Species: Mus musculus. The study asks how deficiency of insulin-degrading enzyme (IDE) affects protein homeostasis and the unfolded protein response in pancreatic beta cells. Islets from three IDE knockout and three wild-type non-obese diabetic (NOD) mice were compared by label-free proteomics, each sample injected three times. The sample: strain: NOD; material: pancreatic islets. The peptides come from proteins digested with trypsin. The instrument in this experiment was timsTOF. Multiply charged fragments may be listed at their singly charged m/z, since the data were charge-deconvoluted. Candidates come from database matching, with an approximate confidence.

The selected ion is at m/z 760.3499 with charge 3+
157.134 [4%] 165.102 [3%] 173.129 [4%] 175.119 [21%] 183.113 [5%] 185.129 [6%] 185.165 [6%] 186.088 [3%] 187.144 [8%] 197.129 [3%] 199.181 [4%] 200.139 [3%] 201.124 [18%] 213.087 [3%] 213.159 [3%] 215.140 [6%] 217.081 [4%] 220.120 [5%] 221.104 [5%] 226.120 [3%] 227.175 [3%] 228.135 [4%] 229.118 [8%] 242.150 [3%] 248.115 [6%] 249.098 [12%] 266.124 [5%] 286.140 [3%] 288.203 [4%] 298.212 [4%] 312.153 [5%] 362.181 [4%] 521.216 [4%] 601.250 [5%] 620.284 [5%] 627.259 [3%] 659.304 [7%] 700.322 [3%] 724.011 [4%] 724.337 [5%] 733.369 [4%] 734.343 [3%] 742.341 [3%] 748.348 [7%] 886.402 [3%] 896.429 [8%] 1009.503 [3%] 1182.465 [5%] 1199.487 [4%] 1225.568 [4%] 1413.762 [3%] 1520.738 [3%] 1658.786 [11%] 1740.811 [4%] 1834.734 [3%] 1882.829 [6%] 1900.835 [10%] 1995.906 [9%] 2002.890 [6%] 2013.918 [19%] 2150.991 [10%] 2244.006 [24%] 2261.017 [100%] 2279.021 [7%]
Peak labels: {"175.119": "y1", "248.115": "b2-H2O", "249.098": "b2-NH3", "266.124": "b2", "362.181": "b3-NH3", "521.216": "y4", "620.284": "y5", "627.259": "b11-NH3++", "733.369": "y6", "896.429": "y7", "1009.503": "y8", "1182.465": "b10-NH3", "1199.487": "b10", "1740.811": "y15", "1882.829": "y16-H2O", "1900.835": "y16", "1995.906": "y17-H2O", "2013.918": "y17", "2150.991": "y18"}
Candidates:
  QHLC(cam)GSHLVEALYLVC(cam)GER and a calcium ion in place of two protons (+37.947 Da), position not fixed by the fragments | 90%
Protein: Insulin-2 (Ins2, P01326)
Residues: 28-46
Organism: Mus musculus
Measured neutral mass: 2278.028 Da